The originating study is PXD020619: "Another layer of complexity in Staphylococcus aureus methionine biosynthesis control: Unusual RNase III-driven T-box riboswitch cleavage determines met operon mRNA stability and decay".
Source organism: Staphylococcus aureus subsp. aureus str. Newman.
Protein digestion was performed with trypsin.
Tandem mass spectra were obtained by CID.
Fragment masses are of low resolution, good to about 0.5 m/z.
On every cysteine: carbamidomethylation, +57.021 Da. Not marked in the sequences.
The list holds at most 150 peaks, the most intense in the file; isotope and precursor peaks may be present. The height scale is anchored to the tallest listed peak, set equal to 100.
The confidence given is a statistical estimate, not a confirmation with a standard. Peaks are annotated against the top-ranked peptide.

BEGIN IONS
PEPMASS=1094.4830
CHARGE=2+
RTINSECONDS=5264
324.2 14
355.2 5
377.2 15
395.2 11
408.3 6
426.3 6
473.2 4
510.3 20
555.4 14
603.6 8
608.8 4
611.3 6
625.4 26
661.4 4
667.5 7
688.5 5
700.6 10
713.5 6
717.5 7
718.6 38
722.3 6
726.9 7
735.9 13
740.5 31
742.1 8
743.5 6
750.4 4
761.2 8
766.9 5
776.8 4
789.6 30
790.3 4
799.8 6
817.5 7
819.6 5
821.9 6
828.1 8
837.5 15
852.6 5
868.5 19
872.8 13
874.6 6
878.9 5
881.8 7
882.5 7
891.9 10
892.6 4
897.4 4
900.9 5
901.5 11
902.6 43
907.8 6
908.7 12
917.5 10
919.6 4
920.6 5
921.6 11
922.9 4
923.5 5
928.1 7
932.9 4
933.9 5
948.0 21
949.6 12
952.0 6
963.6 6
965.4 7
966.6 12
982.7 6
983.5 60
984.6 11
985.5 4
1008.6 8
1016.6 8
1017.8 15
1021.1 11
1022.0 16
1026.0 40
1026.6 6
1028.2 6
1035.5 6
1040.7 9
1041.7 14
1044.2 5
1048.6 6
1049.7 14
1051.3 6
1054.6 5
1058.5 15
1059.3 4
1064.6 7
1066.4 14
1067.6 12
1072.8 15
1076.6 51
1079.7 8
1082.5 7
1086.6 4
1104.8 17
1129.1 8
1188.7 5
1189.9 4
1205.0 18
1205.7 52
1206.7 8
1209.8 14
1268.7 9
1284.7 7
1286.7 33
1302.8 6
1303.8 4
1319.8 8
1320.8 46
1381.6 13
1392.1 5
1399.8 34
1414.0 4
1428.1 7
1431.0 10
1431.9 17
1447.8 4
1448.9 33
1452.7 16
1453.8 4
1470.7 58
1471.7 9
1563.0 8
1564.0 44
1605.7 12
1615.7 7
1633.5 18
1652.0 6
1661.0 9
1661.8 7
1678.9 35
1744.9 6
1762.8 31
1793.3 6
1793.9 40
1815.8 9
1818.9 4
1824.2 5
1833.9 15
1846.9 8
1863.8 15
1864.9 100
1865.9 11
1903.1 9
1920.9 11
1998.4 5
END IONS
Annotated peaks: 426.3 -> y4, 555.4 -> y5 +E, 718.6 -> y6 +Y, 789.6 -> y7 +A, 902.6 -> y8 +L, 1104.8 -> y10 +SD, 1205.7 -> y11 +T, 603.6 -> y11++, 1320.8 -> y12 +D, 1448.9 -> y13 +Q, 1564.0 -> y14 +D, 1678.9 -> y15 +D, 1793.9 -> y16 +D, 1864.9 -> y17 +A, 1026.0 -> y18++ +W, 324.2 -> b2 +HW, 395.2 -> b3 +A, 510.3 -> b4 +D, 625.4 -> b5 +D, 740.5 -> b6 +D, 868.5 -> b7 +Q, 983.5 -> b8 +D, 1286.7 -> b11 +TSD, 1399.8 -> b12 +L, 1470.7 -> b13 +A, 735.9 -> b13++, 1762.8 -> b15 +YE, 1833.9 -> b16 +A, 917.5 -> b16++, 1920.9 -> b17 +S, 408.3 -> y4-H2O, 1188.7 -> y11-NH3, 1302.8 -> y12-H2O, 1431.9 -> y13-NH3, 1661.0 -> y15-H2O, 1846.9 -> y17-H2O, 377.2 -> b3-H2O, 722.3 -> b6-H2O, 965.4 -> b8-H2O, 966.6 -> b8-NH3, 1066.4 -> b9-H2O, 1268.7 -> b11-H2O, 1381.6 -> b12-H2O, 1452.7 -> b13-H2O, 1615.7 -> b14-H2O, 1815.8 -> b16-H2O, 1605.7 -> a14, 700.6 -> b12++ or y6-H2O, 1017.8 -> y9 or b18++, 984.6 -> b8 isotope, 1206.7 -> y11 isotope, 1471.7 -> b13 isotope, 1865.9 -> y17 isotope
First choice: HWADDDQDTSDLAYEASLK[Label:13C(6)15N(2)], very high
Modifications: a heavy SILAC label on K19 | Molecular formula: C87[13C]6H134N22[15N]2O37 | Calculated monoisotopic mass: 2186.9484 Da | Bonds covered: 16 of 18 | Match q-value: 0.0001 | Protein match: Beta-ketoacyl-[acyl-carrier-protein] synthase III (fabH, A6QFJ3) | Position in protein: 43-61 | Taxon: Staphylococcus aureus | Observed mass: 2186.951 Da | Order not shown by the fragments: S10-D11, L18-K19